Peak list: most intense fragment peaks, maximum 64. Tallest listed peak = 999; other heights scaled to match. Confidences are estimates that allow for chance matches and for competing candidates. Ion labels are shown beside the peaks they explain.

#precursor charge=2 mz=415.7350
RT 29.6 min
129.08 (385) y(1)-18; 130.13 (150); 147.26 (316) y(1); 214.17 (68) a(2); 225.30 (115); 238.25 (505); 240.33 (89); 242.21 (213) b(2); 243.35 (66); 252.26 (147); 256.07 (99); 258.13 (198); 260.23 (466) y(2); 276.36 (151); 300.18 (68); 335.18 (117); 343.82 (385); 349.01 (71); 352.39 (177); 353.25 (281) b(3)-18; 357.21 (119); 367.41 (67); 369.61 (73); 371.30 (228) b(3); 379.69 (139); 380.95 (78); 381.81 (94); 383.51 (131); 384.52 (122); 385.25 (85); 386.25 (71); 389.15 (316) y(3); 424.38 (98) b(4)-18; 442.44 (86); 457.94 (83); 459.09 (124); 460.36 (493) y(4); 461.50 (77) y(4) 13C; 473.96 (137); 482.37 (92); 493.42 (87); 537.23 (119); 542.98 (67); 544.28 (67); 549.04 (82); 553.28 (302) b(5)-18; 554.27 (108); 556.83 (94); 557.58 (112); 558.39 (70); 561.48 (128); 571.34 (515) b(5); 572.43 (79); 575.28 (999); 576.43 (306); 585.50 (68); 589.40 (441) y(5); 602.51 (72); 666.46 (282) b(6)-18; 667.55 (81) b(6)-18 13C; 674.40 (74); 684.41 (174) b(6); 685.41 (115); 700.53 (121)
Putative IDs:
  LQEAEIK: toss-up
  QLEAEKL: long shot
More than one peptide fits the precursor and some of the fragments.
Observed mass: 829.455 Da

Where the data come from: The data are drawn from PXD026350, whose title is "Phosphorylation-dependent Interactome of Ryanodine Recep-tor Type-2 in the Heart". The sample was sourced from Mus musculus. Conditions of this sample: material: heart ventricle lysate; treatment: anti-RyR2 antibody. The digestion used trypsin. The mass spectrometer used was LTQ Orbitrap Discovery, with CID as the fragmentation method. Fragments were measured at unit resolution, so match them within 0.5 m/z.